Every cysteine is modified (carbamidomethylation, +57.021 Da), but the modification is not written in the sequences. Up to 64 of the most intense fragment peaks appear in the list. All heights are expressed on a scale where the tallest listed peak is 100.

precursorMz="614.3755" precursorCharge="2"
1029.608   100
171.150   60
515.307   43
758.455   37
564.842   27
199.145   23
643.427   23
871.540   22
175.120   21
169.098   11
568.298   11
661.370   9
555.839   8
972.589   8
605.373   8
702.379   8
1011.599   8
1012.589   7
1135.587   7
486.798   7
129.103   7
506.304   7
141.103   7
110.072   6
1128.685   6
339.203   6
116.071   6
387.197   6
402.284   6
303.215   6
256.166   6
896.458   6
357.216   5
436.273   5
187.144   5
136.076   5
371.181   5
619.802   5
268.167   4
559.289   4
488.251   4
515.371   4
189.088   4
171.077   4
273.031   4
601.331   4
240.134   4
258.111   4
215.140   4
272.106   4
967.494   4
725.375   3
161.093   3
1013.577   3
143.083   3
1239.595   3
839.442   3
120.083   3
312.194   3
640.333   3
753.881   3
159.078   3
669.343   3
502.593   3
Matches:
1. VVGTIDQLVKR	0.99
Mods: none | Theoretical neutral mass: 1226.7347 Da | Precursor mass error: +1.4 ppm | Matched intensity: 72% | Protein match: SURP and G-patch domain-containing protein 2 (SUGP2, Q8IX01) | Neutral mass: 1226.736 Da | Order not fixed by the main ion series: none
Matched peaks:
* 159.078 = int GT
* 171.150 = a2
* 175.120 = y1
* 187.144 = int TI-CO
* 199.145 = b2
* 215.140 = int TI
* 256.166 = b3
* 303.215 = y2
* 339.203 = b4-H2O
* 357.216 = b4
* 402.284 = y3
* 436.273 = y7++
* 486.798 = y8++
* 506.304 = y9-H2O++
* 515.307 = y9++
* 515.371 = y4
* 555.839 = y10-H2O++
* 564.842 = y10++
* 605.373 = parent-H2O++
* 643.427 = y5
* 758.455 = y6
* 871.540 = y7
* 972.589 = y8
* 1011.599 = y9-H2O
* 1012.589 = y9-NH3
* 1029.608 = y9
* 1128.685 = y10

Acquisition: The analysed material came from Homo sapiens. enzyme=trypsin. Fragmentation by HCD.